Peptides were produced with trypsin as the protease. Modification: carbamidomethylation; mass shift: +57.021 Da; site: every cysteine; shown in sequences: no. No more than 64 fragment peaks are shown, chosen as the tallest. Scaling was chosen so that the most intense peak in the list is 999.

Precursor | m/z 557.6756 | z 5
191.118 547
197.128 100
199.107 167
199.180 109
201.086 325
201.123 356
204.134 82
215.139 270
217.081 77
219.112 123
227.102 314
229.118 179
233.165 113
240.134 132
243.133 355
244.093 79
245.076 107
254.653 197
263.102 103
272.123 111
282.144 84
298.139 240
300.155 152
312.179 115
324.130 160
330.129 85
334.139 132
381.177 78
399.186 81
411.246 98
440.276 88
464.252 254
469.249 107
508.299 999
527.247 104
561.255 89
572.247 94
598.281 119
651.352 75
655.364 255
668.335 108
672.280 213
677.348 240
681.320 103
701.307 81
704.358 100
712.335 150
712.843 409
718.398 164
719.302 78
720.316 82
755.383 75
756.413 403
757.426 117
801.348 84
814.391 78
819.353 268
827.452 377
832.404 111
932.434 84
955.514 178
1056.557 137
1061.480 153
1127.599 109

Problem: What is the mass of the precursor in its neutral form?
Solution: Take the m/z, subtract 1.00728, multiply what remains by 5, and you get 2783.342 Da.

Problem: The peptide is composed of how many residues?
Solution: It has 25 residues.

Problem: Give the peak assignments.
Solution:
312.179 → y2 +HR
411.246 → y3 +V
508.299 → y4 +P
254.653 → y4(2+)
655.364 → y5 +F
756.413 → y6 +T
827.452 → y7 +A
955.514 → y8 +Q
1056.557 → y9 +T
1127.599 → y10 +A
677.348 → y12(2+) +PE
243.133 → b2 +LE
300.155 → b3 +G
672.280 → b6 +EDQ
819.353 → b7 +F
932.434 → b8 +L
1061.480 → b9 +E
469.249 → y8-H2O(2+)
704.358 → y13-NH3(2+)
282.144 → b3-H2O
801.348 → b7-H2O
215.139 → a2
197.128 → internal PV
199.107 → internal PE-CO
201.086 → internal AE
201.123 → internal EV-CO
217.081 → internal ED-CO
227.102 → internal PE
229.118 → internal EV
244.093 → internal DQ
245.076 → internal ED
272.123 → internal AEA
298.139 → internal EAP
399.186 → internal PEAT
527.247 → internal PEATQ
598.281 → internal PEATQA

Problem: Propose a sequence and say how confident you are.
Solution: LEGEDQFLEVAEAPEATQATFPVHR - 99%